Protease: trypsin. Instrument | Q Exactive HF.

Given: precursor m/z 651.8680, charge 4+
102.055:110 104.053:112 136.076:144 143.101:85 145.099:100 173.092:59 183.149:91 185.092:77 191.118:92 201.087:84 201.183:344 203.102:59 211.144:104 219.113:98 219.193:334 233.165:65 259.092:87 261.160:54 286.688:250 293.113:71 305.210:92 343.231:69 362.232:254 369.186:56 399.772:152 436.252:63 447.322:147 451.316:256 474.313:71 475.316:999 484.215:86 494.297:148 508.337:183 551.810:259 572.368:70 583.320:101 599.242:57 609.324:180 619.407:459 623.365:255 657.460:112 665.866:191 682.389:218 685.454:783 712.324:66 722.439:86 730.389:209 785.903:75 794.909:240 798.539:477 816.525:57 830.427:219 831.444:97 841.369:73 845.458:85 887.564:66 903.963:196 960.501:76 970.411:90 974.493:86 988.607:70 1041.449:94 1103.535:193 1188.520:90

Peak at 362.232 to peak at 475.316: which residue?
With a residue mass of 113.084, leucine or isoleucine (L/I) matches the gap of 113.084.

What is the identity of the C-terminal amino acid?
Residue: lysine (K).

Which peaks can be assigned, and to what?
451.316 is y1 +K[+304.2054] | 619.407 is y3 +PA | 494.297 is y6++ +RPD | 551.810 is y7++ +D | 609.324 is y8++ +D | 665.866 is y9++ +L | 730.389 is y10++ +E | 794.909 is y11++ +E | 830.427 is y12++ +A | 903.963 is y13++ +F | 960.501 is y14++ +I | 362.232 is b1 +[+304.2054]-G | 475.316 is b2 +I | 572.368 is b3 +P | 685.454 is b4 +I | 798.539 is b5 +I | 785.903 is y11-H2O++ | 447.322 is a2 | 657.460 is a4 | 173.092 is AE-CO internal | 183.149 is IP-CO internal | 191.118 is FA-CO internal | 201.087 is AE internal | 211.144 is IP internal | 219.113 is FA internal | 233.165 is IF-CO internal | 259.092 is EE internal | 261.160 is IF internal | 369.186 is DRP internal | 484.215 is DDRP internal | 102.055 is imm(E) | 305.210 is cleaved tag

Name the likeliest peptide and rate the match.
{"[+304.2054]-GIPIIFAEELDDRPDPAK[+304.2054]": 0.99}

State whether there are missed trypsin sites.
No site was missed.

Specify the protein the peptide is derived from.
Dystroglycan 1 (C7M84_010936, A0A3R7M210), residues 910 to 927.

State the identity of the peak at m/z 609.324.
At m/z 609.324 the ion is y8++, which denotes the last 8 residues (DDRPDPAK), charge 2+.